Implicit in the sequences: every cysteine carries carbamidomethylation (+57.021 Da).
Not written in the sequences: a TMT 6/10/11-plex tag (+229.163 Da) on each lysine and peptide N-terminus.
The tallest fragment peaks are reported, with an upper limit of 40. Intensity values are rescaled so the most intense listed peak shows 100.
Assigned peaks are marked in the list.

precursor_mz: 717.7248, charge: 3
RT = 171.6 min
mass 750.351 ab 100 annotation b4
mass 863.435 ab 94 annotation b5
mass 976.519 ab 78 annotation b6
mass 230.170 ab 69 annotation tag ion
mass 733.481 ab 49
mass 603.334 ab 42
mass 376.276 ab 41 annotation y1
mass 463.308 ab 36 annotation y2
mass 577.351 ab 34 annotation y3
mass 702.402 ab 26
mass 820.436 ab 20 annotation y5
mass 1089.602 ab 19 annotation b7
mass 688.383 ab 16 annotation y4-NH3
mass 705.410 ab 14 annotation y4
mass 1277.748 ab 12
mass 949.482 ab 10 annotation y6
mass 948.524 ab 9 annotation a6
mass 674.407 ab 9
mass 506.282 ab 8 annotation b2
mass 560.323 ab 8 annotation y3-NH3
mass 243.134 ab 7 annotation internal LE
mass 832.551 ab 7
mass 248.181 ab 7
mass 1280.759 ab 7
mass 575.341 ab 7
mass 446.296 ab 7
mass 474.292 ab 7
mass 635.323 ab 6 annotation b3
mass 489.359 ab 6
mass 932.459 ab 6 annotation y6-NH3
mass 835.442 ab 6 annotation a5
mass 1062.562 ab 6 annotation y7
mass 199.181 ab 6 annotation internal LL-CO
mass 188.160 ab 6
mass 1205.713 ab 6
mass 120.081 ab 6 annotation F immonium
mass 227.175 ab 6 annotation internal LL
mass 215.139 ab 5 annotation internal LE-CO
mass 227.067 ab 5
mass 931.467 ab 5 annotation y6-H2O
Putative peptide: FEEDLLLLEDQNSK
Match confidence: high
Next best: none
PTMs: only the fixed ones; Molecular formula: C90[13C]8H157N19[15N]2O32; Theoretical neutral mass: 2150.1513 Da; Precursor error: +0.6 ppm; Matched intensity: 75%; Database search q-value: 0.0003; Neutral mass: 2150.153 Da; Residues whose order the peaks leave open: F1-E2

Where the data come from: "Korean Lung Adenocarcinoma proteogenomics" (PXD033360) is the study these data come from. In terms of species, the sample is from Homo sapiens. The sample: material: lung tissue; clinical group: never-smoker lung adenocarcinoma without EGFR or ALK alteration; extract: tryptic peptides, high-pH reversed-phase fraction, global proteome; fraction: 22. The digesting enzyme was trypsin. Instrument used: Q Exactive. Fragmentation used: HCD.